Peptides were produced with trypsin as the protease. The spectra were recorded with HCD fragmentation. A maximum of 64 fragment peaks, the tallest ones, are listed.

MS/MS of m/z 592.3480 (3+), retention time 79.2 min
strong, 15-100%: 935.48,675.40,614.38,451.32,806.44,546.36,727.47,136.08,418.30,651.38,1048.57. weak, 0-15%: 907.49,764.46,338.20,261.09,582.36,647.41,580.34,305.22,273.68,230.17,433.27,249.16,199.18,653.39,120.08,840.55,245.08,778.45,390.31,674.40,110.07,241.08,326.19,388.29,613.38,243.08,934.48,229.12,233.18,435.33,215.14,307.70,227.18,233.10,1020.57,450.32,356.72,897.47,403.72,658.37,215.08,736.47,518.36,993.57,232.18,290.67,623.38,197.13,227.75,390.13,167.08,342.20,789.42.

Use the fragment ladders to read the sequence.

The precursor ion (m/z 592.3480, charge 3+) has a neutral mass of 1774.022 Da.

The y ladder begins at 19.018 (water plus a proton) and is read from the C-terminus:
y1 451.32: +432.30 = K(+304.21)
y2 614.38: +163.06 = Y
y3 727.47: +113.09 = L/I
y4 840.55: +113.08 = L/I
Step from the last y ion to MH+: 934.48 = residues not identified by this step

b fragments, read from the N-terminus, starting with one proton (1.007):
b1 418.30: +417.29 = L/I with the terminal +304.21
b2 546.36: +128.06 = Q
b3 675.40: +129.04 = E
b4 806.44: +131.04 = M
b5 935.48: +129.04 = E
b6 1048.57: +113.09 = L/I
Difference between MH+ less water and the last b ion: 708.45 = residues not identified by this step

We match the spectrum to (tmtpro)-LQEMEILYK(tmtpro), calculated mass 1774.020 Da. Caveat: nothing in these steps tells L from I.

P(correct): 99%
Peak annotations: 451.32 -> y1; 614.38 -> y2; 307.70 -> y2^2; 727.47 -> y3; 840.55 -> y4; 418.30 -> b1; 546.36 -> b2; 675.40 -> b3; 806.44 -> b4; 935.48 -> b5; 1048.57 -> b6; 658.37 -> b3-17; 789.42 -> b4-17; 390.31 -> a1; 518.36 -> a2; 647.41 -> a3; 778.45 -> a4; 907.49 -> a5; 1020.57 -> a6; 199.18 -> internal IL-28; 227.18 -> internal IL; 233.10 -> internal EM-28; 243.08 -> internal EM-18; 261.09 -> internal EM; 390.13 -> internal EME; 136.08 -> imm(Y); 305.22 -> tag ion